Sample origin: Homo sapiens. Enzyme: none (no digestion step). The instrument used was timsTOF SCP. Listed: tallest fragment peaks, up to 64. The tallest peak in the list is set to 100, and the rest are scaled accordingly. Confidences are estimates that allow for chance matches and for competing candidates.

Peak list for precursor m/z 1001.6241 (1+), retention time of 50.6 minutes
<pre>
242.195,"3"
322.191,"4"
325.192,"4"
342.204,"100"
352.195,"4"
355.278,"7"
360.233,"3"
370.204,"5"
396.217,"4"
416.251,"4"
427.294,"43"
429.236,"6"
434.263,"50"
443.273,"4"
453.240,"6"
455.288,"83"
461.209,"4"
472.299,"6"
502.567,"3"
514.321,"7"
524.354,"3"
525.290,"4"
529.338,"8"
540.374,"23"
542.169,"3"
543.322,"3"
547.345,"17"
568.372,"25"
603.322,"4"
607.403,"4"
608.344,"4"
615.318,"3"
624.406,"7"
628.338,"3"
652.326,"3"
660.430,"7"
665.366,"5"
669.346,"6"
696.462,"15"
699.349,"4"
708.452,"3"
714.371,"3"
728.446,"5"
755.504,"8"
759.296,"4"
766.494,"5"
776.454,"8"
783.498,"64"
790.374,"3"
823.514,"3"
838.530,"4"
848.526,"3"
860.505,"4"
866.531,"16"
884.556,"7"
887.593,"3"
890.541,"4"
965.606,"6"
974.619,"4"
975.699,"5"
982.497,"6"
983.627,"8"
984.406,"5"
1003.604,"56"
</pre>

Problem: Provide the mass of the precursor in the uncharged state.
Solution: The expression (m/z − 1.00728) × 1 evaluates to 1000.617 Da.

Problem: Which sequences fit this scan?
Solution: LLDIIKSTV 0.99

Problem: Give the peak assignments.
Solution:
342.204  b3
416.251  y4-H2O
427.294  a4
434.263  y4
455.288  b4
529.338  y5-H2O
540.374  a5
547.345  y5
568.372  b5
660.430  y6
696.462  b6
755.504  a7
783.498  b7
866.531  b8-H2O
884.556  b8
983.627  parent-H2O

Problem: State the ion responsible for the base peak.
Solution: That peak, m/z 342.204, is b3: the first 3 residues (LLD), charge 1+.

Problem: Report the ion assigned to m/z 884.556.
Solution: The signal at m/z 884.556 is annotated b8: the first 8 residues (LLDIIKST), charge 1+.

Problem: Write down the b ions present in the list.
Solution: b3, b4, b5, b6, b7 and b8.

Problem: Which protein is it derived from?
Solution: Polyphosphoinositide phosphatase (FIG4, Q92562), residues 234 to 242.